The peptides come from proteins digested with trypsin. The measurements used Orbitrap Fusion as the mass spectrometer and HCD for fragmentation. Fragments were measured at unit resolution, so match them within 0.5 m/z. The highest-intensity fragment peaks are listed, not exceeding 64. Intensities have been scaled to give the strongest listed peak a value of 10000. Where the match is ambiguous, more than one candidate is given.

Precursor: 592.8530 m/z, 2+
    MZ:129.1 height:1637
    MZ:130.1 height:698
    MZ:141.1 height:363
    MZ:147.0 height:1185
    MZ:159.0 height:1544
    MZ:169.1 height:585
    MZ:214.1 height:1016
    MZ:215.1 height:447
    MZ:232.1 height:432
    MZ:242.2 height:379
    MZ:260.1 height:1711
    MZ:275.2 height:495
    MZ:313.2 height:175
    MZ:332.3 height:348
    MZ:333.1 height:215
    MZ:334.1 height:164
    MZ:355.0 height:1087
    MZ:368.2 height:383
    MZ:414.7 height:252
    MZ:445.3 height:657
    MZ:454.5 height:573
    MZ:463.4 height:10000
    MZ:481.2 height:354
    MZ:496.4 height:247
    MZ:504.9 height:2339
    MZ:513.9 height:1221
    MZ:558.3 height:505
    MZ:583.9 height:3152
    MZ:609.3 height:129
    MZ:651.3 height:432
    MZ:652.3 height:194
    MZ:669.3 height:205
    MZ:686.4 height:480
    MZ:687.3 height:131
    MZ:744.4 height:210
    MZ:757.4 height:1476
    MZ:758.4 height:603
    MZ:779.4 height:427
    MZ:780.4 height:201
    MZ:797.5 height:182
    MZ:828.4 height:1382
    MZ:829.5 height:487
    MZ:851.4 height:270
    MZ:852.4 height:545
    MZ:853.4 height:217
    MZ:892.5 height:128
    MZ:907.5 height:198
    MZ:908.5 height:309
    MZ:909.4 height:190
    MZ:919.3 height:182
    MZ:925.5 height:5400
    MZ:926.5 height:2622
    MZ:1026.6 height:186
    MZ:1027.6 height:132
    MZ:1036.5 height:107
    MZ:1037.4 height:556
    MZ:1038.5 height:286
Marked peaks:
- y1 +K, 147.0
- y2 +K, 275.2
- y4 +GL, 445.3
- y5 +I, 558.3
- y6 +Q, 686.4
- y7 +A, 757.4
- y8 +A, 828.4
- y8++, 414.7
- y9 +P, 925.5
- y9++, 463.4
- y10++ +T, 513.9
- b2 +TG, 159.0
- b3 +T, 260.1
- y1-H2O, 129.1
- y6-NH3, 669.3
- y9-NH3, 908.5
- y10-H2O++, 504.9
- b2-H2O, 141.1
- b3-H2O, 242.2
- b6-H2O, 481.2
- b9-H2O, 779.4
- a3, 232.1
- p-H2O++, 583.9
- y6 13C, 687.3
- y7 13C, 758.4
- y8 13C, 829.5
- y9-NH3 13C, 909.4
- y9 13C, 926.5
Hits:
#1 TGTPAAQIGLKK - almost certain, 99%
PTMs: none | Chemical formula: C52H93N15O16 | Monoisotopic mass: 1183.6925 Da | Bond coverage: 9 of 11 | Measured neutral mass: 1183.691 Da | Stretches of unproven order: T1-G2, G9-L10